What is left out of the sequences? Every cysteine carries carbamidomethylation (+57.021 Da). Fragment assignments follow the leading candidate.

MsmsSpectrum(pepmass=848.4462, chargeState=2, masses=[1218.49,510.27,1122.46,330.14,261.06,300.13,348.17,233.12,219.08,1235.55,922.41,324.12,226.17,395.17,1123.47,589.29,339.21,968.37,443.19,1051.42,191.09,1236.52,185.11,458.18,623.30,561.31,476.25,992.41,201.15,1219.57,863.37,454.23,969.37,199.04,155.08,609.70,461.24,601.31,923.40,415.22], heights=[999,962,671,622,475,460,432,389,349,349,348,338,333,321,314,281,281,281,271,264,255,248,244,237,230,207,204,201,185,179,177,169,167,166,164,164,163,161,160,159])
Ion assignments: 155.08 -> y1; 233.12 -> a2; 261.06 -> b2; 330.14 -> b3-H2O; 339.21 -> y3; 348.17 -> b3; 443.19 -> b4-H2O; 461.24 -> b4; 922.41 -> y8; 923.40 -> y8 M+1; 1051.42 -> y9; 1122.46 -> y10; 1123.47 -> y10 M+1; 1218.49 -> y11-NH3; 1219.57 -> y11-NH3 M+1; 1235.55 -> y11; 1236.52 -> y11 M+1
Proposed peptides:
#1 IFSIIAEGEMHEAIK[Label:13C(6)15N(2)] - 0.98
PTMs: a heavy SILAC label on K15
Theoretical neutral mass: 1694.8793 Da
Error: -0.9 ppm
Intensity explained: 50%
From protein: Importin-5 (IPO5, O00410)
Protein positions: 1038-1052
Order not shown by the fragments: I1-F2, G8-E12, A13-I14

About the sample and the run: The sample was prepared from Homo sapiens. The measurements were made on Orbitrap Fusion. Fragment masses are of low resolution, good to about 0.5 m/z.